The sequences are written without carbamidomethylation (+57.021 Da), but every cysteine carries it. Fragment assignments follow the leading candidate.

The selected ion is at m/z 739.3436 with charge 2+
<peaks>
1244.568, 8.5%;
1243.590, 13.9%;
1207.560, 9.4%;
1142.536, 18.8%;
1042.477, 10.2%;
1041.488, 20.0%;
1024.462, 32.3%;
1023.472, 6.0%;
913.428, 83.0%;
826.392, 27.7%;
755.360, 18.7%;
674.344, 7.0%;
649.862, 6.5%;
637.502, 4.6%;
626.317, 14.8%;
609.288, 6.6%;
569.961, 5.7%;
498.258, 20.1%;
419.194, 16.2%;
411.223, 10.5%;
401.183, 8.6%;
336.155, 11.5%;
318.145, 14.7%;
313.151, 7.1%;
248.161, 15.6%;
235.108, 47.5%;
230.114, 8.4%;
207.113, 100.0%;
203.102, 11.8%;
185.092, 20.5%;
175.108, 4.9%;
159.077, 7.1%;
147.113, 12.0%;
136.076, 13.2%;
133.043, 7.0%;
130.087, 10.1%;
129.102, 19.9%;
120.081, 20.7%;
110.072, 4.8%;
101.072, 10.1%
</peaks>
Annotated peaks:
imm Q	101.07
imm F	120.08
y1-H2O	129.10
y1-NH3	130.09
imm Y	136.08
y1	147.11
int SA	159.08
int TT-CO	175.11
int TT-H2O	185.09
int TT	203.10
a2	207.11
int TQ	230.11
b2	235.11
y2	248.16
b3-H2O	318.15
b3	336.16
y3	411.22
b4-H2O	419.19
y4	498.26
y5-NH3	609.29
y5	626.32
y6	755.36
y7	826.39
y8	913.43
y9-H2O	1023.47
y9-NH3	1024.46
y9	1041.49
y10	1142.54
y11	1243.59
Interpretation: SFTTQSAEQSYTK 0.99
Precursor error: -0.4 ppm
Backbone bonds with an ion: 11 of 12
From protein: Uncharacterized protein (Tb11.02.3080, Q385M7)
Protein's organism: Trypanosoma brucei
Stretches of unproven order: S1-F2

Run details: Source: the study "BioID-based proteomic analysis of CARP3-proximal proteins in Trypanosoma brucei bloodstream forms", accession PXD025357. The sample analysed here came from Trypanosoma brucei. Sample details: material: cells; time: bloodstream form. The protein sample was treated with trypsin for digestion. Acquisition was done on Q Exactive. Fragment m/z values are singly charged equivalents where a charge could be assigned, and as recorded otherwise.